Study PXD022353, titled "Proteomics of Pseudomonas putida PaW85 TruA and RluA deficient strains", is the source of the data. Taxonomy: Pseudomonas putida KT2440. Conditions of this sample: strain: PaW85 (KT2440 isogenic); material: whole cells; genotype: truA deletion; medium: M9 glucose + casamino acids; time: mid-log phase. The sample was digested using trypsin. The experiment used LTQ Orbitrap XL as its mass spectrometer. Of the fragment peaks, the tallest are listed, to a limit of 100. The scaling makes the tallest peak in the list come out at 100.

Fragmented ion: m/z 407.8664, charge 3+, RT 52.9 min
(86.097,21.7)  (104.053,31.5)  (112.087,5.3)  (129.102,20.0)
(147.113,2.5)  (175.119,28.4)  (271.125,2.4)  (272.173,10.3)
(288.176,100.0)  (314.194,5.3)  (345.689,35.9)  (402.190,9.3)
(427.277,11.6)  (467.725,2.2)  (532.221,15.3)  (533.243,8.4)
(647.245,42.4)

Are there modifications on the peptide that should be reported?
None to report.

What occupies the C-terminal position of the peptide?
The residue is arginine (R).

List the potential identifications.
MREDDMLRR
Conf.: 99%
Close rivals: n/a

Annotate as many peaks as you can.
ion	m/z
immonium L/I	86.097
immonium M	104.053
immonium R-NH3	112.087
y1	175.119
b2-NH3	271.125
y4++	288.176
y2-NH3	314.194
y5++	345.689
precursor-NH3+++	402.190
y3-NH3	427.277
y7++	467.725
b4	532.221
b5	647.245

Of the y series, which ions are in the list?
y1, y4, y5 and y7.

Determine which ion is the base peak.
The peak at m/z 288.176 belongs to y4++, i.e. the last 4 residues (MLRR), charge 2+.

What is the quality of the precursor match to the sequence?
theoretical_mz=407.8657; error=+1.6 ppm.

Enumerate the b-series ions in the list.
b4 and b5.